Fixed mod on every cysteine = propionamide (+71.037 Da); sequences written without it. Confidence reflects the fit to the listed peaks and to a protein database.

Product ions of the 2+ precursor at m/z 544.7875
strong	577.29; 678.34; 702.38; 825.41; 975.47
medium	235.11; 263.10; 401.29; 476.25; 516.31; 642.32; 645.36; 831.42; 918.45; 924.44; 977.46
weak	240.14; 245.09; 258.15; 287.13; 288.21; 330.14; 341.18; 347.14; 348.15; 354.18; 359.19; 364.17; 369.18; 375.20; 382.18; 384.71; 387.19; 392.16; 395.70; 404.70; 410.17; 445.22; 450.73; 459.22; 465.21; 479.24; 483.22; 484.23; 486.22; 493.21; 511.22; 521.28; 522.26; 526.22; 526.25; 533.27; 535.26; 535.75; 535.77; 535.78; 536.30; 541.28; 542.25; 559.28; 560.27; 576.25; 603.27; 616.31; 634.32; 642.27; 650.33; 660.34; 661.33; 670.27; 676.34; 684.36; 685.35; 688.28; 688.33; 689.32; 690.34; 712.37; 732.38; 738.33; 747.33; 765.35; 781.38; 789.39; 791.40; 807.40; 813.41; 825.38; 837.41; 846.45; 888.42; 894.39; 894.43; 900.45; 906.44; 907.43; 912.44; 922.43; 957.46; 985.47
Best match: LGSEGEDLIR [secure]
Modified residues: none
Monoisotopic mass: 1087.5510 Da
Precursor mass error: +8.7 ppm
Matched intensity: 39%
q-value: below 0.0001
Protein match: Neutral amino acid transporter A (SLC1A4, P43007)
Organism: Homo sapiens
Precursor neutral mass: 1087.560 Da
Identified fragments: 240.14: b3-H2O, 258.15: b3, 288.21: y2, 359.19: a4, 369.18: b4-H2O, 387.19: b4, 401.29: y3, 450.73: y8-H2O++, 479.24: y9-H2O++, 516.31: y4, 535.77: precursor-H2O++, 645.36: y5, 684.36: y6-H2O, 685.35: y6-NH3, 688.28: b7, 702.38: y6, 813.41: y7-H2O, 831.42: y7, 900.45: y8-H2O, 918.45: y8, 957.46: y9-H2O, 975.47: y9

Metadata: Sample: Homo sapiens. The proteins underwent trypsin digestion. Spectrometer: timsTOF Pro.